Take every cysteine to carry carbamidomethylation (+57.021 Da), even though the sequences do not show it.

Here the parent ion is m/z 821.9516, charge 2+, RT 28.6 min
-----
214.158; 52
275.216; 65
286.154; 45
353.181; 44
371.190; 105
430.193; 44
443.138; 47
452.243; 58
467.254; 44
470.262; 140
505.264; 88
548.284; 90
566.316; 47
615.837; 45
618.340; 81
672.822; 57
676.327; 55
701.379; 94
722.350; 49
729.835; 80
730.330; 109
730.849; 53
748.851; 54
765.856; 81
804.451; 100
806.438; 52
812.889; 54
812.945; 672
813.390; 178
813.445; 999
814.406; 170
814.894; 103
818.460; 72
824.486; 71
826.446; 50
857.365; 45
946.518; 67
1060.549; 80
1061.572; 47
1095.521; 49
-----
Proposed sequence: QIEVLNQSIIDDKK, probability 0.99
Calculated mass: 1641.8938 Da
Mass error: -3.1 ppm
Backbone bonds with an ion: 8 of 13
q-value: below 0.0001
Measured neutral mass: 1641.889 Da
Residues the ladder does not order: Q1-I2, S8-I9, D11-K14
Marked peaks: a2 = 214.158, b3-H2O = 353.181, b3 = 371.190, b4-H2O = 452.243, b4 = 470.262, y4 = 505.264, b5-NH3 = 566.316, y5 = 618.340, y12^2 = 701.379, p-H2O^2 = 812.945, p-NH3^2 = 813.445, y7 = 818.460, y8 = 946.518, y9 = 1060.549

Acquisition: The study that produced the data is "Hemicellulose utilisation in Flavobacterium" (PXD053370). Organism: Flavobacterium sp. F52. Sample details: strain: DSM2064 (UW101); material: whole cells; medium: minimal A medium with xyloglucan. Enzyme: trypsin. Source instrument: Orbitrap Fusion.